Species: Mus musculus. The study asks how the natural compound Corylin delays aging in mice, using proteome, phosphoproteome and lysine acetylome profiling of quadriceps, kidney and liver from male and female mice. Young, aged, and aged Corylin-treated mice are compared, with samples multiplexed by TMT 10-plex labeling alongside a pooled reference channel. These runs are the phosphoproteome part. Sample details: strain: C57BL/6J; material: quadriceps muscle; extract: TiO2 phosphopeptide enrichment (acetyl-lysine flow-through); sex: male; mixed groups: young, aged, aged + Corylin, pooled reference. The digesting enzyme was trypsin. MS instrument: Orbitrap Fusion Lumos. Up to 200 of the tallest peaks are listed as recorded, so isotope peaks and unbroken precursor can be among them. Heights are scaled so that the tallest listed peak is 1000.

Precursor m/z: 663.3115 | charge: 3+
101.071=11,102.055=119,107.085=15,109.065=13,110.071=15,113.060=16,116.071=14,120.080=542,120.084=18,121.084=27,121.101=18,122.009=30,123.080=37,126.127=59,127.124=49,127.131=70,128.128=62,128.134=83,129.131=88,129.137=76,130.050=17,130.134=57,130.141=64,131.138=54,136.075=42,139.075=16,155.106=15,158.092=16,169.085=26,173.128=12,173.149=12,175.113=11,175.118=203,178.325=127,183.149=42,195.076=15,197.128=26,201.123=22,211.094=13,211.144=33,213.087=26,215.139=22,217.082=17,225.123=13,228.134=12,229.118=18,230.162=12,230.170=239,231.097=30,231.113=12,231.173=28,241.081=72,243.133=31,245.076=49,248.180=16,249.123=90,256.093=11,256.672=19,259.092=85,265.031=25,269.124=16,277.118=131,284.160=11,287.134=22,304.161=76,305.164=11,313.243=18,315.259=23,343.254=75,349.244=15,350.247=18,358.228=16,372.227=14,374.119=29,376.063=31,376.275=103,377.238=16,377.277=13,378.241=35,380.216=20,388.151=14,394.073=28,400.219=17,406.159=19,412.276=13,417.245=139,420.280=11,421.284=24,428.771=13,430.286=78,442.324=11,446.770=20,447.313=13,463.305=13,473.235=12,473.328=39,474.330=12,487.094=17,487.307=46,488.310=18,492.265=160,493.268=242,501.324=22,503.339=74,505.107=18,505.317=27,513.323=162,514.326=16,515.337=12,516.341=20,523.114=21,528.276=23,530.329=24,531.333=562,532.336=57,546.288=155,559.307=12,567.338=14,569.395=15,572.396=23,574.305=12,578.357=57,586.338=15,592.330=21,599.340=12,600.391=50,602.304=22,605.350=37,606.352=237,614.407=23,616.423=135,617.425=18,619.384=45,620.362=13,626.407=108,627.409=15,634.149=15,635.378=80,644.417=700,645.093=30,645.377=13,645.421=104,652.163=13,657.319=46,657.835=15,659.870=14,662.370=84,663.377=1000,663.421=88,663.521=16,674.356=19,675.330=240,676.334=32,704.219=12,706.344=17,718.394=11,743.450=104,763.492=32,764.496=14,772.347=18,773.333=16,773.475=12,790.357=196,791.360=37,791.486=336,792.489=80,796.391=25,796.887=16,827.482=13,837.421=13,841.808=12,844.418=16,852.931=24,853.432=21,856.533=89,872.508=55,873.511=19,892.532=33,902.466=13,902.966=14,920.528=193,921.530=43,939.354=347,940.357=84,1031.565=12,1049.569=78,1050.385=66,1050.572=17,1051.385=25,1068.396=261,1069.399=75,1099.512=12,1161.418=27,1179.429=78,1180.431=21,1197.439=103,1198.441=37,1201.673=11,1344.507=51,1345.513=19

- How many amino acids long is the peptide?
  Residues: 14.

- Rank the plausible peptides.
  (tmt)-LSTIFEEC(mmts)DEELER (prob. 99%)

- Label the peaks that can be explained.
  644.417 is b4; 531.333 is b3; 120.080 is imm. F; 939.354 is y7; 791.486 is b5; 1068.396 is y8; 675.330 is y5; 230.170 is tag ion; 175.118 is y1; 790.357 is y6; 920.528 is b6; 513.323 is b3-H2O; 546.288 is y4; 417.245 is y3; 616.423 is a4; 277.118 is internal FE; 102.055 is imm. E; 626.407 is b4-H2O; 645.421 is b4 isotope; 1197.439 is y9; 249.123 is internal FE-CO; 129.131 is reporter; 259.092 is internal EE; 940.357 is y7 isotope; 128.134 is reporter; 792.489 is b5 isotope; 430.286 is b2; 1049.569 is b7; 1179.429 is y9-H2O; 304.161 is y2; 129.137 is reporter; 1069.399 is y8 isotope; 343.254 is b1; 503.339 is a3; 241.081 is internal EE-H2O; 127.131 is reporter; 1050.385 is y8-H2O; 130.141 is reporter; 128.128 is reporter; 126.127 is reporter; 532.336 is b3 isotope; 130.134 is reporter; 131.138 is reporter; 1344.507 is y10; 245.076 is internal DE; 127.124 is reporter; 921.530 is b6 isotope; 791.360 is y6 isotope; 1198.441 is y9 isotope; 892.532 is a6; 763.492 is a5; 676.334 is y5 isotope; 243.133 is internal EL; 376.063 is internal EC(mmts)D-H2O; 231.097 is internal EE-CO; 374.119 is internal DEE; 231.173 is tag ion isotope; 394.073 is internal EC(mmts)D; 121.084 is imm. F isotope; 197.128 is internal TI-H2O; 265.031 is internal C(mmts)D; 1051.385 is y8-H2O isotope; 528.276 is y4-H2O; 315.259 is a1; 215.139 is internal TI; 287.134 is y2-NH3; 523.114 is internal EEC(mmts)D; 1180.431 is y9-H2O isotope; 406.159 is internal FEE; 1345.513 is y10 isotope; 772.347 is y6-H2O; 617.425 is a4 isotope; 400.219 is y3-NH3; 1050.572 is b7 isotope; 217.082 is internal DE-CO; 514.326 is b3-H2O isotope; 158.092 is y1-NH3; 773.333 is y6-NH3; 627.409 is b4-H2O isotope; 764.496 is a5 isotope; 388.151 is internal FEE-H2O; 412.276 is b2-H2O; 225.123 is internal EL-H2O; 773.475 is b5-H2O; 1031.565 is b7-H2O; 305.164 is y2 isotope

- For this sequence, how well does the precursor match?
  The calculated m/z equals 663.3112; accordingly, the error equals +0.5 ppm.

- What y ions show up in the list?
  y1, y2, y3, y4, y5, y6, y7, y8, y9 and y10.

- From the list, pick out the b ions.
  b1, b2, b3, b4, b5, b6 and b7.